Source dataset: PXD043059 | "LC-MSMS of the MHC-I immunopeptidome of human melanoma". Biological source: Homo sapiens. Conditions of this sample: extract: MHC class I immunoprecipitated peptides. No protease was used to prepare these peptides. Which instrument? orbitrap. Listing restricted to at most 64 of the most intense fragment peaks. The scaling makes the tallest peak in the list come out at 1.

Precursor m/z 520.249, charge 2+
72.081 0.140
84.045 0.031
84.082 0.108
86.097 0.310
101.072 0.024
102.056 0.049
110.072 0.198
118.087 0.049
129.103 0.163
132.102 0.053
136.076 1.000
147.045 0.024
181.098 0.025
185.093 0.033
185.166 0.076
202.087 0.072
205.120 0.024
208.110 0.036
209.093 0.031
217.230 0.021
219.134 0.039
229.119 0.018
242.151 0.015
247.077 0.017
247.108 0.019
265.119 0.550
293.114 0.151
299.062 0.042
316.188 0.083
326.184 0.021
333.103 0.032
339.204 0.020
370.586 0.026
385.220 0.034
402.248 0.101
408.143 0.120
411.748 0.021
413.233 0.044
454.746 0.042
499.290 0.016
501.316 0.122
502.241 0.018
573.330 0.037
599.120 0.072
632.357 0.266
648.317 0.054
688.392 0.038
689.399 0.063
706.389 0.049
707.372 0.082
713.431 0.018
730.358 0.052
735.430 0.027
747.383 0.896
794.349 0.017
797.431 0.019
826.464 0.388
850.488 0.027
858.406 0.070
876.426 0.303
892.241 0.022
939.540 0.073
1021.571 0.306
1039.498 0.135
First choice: YEDMVRQV
Est. probability: 99%
PTMs: none; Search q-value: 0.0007; From protein: Ferroptosis suppressor protein 1 (AIFM2, Q9BRQ8); Precursor neutral mass: 1038.483 Da; Order not fixed by the main ion series: none
Peak labels:
72.081 0.140 "immonium V"
84.045 0.031 "immonium E-H2O"
84.082 0.108 "?"
86.097 0.310 "?"
101.072 0.024 "immonium Q"
102.056 0.049 "immonium E"
110.072 0.198 "?"
118.087 0.049 "y1"
129.103 0.163 "?"
132.102 0.053 "?"
136.076 1.000 "immonium Y"
147.045 0.024 "?"
181.098 0.025 "?"
185.093 0.033 "?"
185.166 0.076 "?"
202.087 0.072 "?"
205.120 0.024 "?"
208.110 0.036 "?"
209.093 0.031 "?"
217.230 0.021 "?"
219.134 0.039 "?"
229.119 0.018 "y2-NH3"
242.151 0.015 "?"
247.077 0.017 "int DM"
247.108 0.019 "?"
265.119 0.550 "a2"
293.114 0.151 "b2"
299.062 0.042 "?"
316.188 0.083 "?"
326.184 0.021 "?"
333.103 0.032 "?"
339.204 0.020 "?"
370.586 0.026 "?"
385.220 0.034 "y3-NH3"
402.248 0.101 "y3"
408.143 0.120 "b3"
411.748 0.021 "?"
413.233 0.044 "?"
454.746 0.042 "?"
499.290 0.016 "?"
501.316 0.122 "y4"
502.241 0.018 "?"
573.330 0.037 "?"
599.120 0.072 "?"
632.357 0.266 "y5"
648.317 0.054 "?"
688.392 0.038 "?"
689.399 0.063 "?"
706.389 0.049 "?"
707.372 0.082 "?"
713.431 0.018 "?"
730.358 0.052 "y6-NH3"
735.430 0.027 "?"
747.383 0.896 "y6"
794.349 0.017 "b6"
797.431 0.019 "?"
826.464 0.388 "?"
850.488 0.027 "?"
858.406 0.070 "?"
876.426 0.303 "y7"
892.241 0.022 "?"
939.540 0.073 "?"
1021.571 0.306 "?"
1039.498 0.135 "parent"